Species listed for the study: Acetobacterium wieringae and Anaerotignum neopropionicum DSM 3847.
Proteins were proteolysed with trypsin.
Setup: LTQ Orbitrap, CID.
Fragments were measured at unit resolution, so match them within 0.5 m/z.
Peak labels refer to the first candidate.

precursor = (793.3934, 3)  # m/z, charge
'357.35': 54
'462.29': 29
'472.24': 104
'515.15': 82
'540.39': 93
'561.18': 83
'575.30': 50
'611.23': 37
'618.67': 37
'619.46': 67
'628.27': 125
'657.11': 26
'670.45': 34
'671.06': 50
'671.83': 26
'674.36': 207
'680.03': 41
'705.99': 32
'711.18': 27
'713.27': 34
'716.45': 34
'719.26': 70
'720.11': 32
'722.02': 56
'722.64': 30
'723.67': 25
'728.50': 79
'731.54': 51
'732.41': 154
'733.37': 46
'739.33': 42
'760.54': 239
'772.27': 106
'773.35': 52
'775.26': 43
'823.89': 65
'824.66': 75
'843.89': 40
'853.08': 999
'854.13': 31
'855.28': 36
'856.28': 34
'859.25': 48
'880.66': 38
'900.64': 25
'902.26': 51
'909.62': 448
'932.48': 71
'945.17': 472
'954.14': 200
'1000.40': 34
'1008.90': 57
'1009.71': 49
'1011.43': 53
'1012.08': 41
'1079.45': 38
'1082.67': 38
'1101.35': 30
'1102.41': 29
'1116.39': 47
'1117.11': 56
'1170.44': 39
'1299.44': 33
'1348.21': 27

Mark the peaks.
mz,ion
357.35,y3 +PLK
472.24,y4 +D
619.46,y5 +M[Oxidation]
732.41,y6 +L
932.48,y8 +EA
1079.45,y9 +M[Oxidation]
540.39,y9++
760.54,y13++
824.66,y14++ +K
853.08,y15++ +G
909.62,y16++ +I
945.17,y17++ +A
1082.67,y19++ +FQ
561.18,b5
674.36,b6 +I
823.89,b15++
954.14,b17++ +LM[Oxidation]
1011.43,b18++ +D
462.29,a4
733.37,y6 isotope

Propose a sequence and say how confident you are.
VDFQAIGKPDVEM[Oxidation]EALM[Oxidation]DPLK
Estimated confidence: 99%